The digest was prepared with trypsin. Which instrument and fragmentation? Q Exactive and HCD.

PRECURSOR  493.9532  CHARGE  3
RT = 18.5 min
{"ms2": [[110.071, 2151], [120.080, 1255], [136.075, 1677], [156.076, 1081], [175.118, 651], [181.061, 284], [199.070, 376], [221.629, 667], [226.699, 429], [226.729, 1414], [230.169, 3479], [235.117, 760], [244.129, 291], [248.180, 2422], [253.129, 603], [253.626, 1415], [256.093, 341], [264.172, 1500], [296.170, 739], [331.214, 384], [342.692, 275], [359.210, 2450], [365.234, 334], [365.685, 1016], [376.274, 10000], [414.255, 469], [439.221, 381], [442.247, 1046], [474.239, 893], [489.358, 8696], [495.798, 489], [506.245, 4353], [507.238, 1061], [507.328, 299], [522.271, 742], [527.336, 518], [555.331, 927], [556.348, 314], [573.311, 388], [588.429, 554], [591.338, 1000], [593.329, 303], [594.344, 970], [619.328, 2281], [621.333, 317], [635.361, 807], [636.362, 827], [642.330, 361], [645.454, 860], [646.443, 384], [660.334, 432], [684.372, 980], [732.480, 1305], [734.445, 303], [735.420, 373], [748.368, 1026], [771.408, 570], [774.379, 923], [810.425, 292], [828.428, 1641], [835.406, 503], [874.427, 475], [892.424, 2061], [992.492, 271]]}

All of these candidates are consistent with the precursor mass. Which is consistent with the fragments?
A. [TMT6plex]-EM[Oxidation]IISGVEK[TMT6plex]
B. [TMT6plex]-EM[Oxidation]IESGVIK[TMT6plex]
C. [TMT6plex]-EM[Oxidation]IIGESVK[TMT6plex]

The answer is B. Matched fragment ions of the b and y series: 5 for A, 11 for B and 4 for C.

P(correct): 99%
Identified fragments: 376.27 is y1 | 489.36 is y2 | 506.25 is b2 | 230.17 is tag ion | 359.21 is b1 | 619.33 is b3 | 892.42 is b6 | 828.43 is b6-64 | 732.48 is y5 | 442.25 is b2-64 | 748.37 is b4 | 591.34 is a3 | 684.37 is b4-64 | 555.33 is b3-64 | 645.45 is y4 | 771.41 is b5-64 | 588.43 is y3 | 835.41 is b5 | 874.43 is b6-18 | 331.21 is a1 | 244.13 is int SGV